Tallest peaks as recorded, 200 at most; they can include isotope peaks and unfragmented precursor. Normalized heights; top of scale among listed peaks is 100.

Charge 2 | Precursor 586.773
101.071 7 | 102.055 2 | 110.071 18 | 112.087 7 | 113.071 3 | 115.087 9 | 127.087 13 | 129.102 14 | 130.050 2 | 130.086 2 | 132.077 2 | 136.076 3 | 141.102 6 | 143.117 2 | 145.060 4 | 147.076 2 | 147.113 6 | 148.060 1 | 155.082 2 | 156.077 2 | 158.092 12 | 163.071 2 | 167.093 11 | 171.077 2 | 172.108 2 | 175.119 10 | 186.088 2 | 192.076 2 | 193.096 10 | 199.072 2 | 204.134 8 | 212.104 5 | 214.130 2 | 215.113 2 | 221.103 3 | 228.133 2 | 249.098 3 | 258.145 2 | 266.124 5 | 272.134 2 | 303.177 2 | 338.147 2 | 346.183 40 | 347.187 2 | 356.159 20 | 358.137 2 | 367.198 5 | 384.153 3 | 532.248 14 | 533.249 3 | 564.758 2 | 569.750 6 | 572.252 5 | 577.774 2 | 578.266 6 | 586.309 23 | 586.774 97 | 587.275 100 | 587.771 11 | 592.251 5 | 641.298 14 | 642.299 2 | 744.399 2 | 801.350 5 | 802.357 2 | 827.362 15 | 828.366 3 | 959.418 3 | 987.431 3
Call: [+57.0215]-RGTPGDADGGGR, probability 0.35
Neutral mass: 1171.531 Da
Peak identities:
587.275 precursor++ 13C
586.774 precursor++
346.183 y_4
827.362 b_8
532.248 y_6
641.298 b_6
158.092 y_1-NH3
175.119 y_1
112.087 R-NH3 immonium
578.266 precursor-NH3++
801.350 y_9
533.249 y_6 13C
828.366 b_8 13C
959.418 y_11
642.299 b_6 13C
347.187 y_4 13C
215.113 y_2-NH3
577.774 precursor-H2O++
802.357 y_9 13C
214.130 b_1
272.134 y_3-NH3

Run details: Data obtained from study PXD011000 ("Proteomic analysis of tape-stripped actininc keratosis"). The sample originates from Homo sapiens. Sample details: material: skin stratum corneum (tape strip); clinical group: actinic keratosis lesion. The protease used was trypsin. Mass spectrometer Q Exactive, fragmentation HCD.